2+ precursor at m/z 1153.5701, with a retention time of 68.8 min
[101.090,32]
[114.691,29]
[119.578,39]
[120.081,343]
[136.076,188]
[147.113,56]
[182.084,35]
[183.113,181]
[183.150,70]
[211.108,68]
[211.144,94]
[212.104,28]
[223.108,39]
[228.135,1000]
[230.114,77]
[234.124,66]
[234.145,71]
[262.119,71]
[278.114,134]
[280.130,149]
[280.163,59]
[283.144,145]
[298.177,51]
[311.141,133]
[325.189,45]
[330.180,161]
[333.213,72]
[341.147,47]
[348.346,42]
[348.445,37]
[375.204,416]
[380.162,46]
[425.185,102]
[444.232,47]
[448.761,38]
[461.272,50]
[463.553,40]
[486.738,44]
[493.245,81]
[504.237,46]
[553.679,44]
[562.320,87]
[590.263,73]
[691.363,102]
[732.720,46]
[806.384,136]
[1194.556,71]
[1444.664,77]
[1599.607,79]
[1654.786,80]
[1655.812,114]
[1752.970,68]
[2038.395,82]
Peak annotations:
120.081,immonium F
136.076,immonium Y
147.113,y1
183.150,int(PL-CO)
211.108,b2-NH3
211.144,int(PL)
212.104,int(NP)
228.135,b2
230.114,int(TQ)
234.124,int(NF-CO)
234.145,y2
262.119,int(NF)
278.114,int(YN)
280.163,int(PLS-H2O)
283.144,int(FY-CO)
298.177,int(PLS)
311.141,int(FY)
325.189,int(NPL)
333.213,y3
375.204,b3
425.185,int(NFY)
461.272,y4
562.320,y5
691.363,y6
806.384,y7
Hits: {"LNFYNPLSYTSSLDETQVSK": "almost certain, 99%"}
Mods: none
Precursor mass error: +6.2 ppm
Matched intensity: 66%
Precursor neutral mass: 2305.126 Da
Order not fixed by the main ion series: L1-N2, Y4-L13

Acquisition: Recorded for this sample: material: cell pellet. The proteins had been digested by trypsin. The experiment used Q Exactive as its mass spectrometer.